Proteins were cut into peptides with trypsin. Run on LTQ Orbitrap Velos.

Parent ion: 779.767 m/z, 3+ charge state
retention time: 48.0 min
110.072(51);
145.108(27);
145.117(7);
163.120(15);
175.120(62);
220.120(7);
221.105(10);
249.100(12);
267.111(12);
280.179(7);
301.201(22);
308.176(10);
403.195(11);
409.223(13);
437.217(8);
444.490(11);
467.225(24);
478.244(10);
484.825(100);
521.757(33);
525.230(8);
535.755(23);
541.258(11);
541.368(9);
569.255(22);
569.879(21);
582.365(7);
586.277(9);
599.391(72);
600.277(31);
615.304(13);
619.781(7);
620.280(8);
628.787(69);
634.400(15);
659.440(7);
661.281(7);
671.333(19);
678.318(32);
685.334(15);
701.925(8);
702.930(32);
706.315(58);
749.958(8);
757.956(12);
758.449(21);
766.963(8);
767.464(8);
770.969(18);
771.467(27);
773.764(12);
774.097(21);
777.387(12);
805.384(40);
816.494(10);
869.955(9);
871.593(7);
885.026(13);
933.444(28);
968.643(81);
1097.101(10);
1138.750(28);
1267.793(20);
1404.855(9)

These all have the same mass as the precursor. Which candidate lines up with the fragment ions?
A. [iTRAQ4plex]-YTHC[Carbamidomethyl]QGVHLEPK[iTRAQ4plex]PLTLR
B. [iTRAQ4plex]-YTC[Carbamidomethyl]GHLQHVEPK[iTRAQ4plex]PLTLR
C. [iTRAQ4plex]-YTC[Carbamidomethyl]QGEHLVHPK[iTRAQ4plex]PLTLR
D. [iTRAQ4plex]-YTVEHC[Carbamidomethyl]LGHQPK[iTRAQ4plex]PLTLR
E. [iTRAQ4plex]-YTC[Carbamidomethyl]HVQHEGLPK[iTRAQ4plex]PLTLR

E

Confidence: 99%
Assignments:
m/z 110.07: Imm-H
m/z 175.12: y1+
m/z 249.10: int HE-H2O
m/z 267.11: int HE
m/z 280.18: a1+
m/z 308.18: b1+
m/z 403.20: b5++
m/z 409.22: b2+
m/z 437.22: int HEGL
m/z 467.23: b6++
m/z 484.83: y7++
m/z 525.23: int C[Carbamidomethyl]HVQ
m/z 535.76: b7++
m/z 541.26: a3+
m/z 541.37: y8++
m/z 569.26: b3+
m/z 569.88: y9++
m/z 582.37: y5-NH3+
m/z 599.39: y5+
m/z 600.28: b8++
m/z 619.78: b9-H2O++
m/z 620.28: b9-NH3++
m/z 628.79: b9++
m/z 634.40: y10++
m/z 678.32: a4+
m/z 685.33: b10++
m/z 702.93: y11++
m/z 706.32: b4+
m/z 757.96: y12-H2O++
m/z 758.45: y12-NH3++
m/z 766.96: y12++
m/z 767.46: y12++ iso1
m/z 773.76: parent-H2O+++
m/z 774.10: parent-NH3+++
m/z 777.39: a5+
m/z 805.38: b5+
m/z 816.49: y13++
m/z 869.96: b12++
m/z 871.59: y6+
m/z 885.03: y14++
m/z 933.44: b6+
m/z 968.64: y7+
m/z 1138.75: y9+
m/z 1267.79: y10+
m/z 1404.86: y11+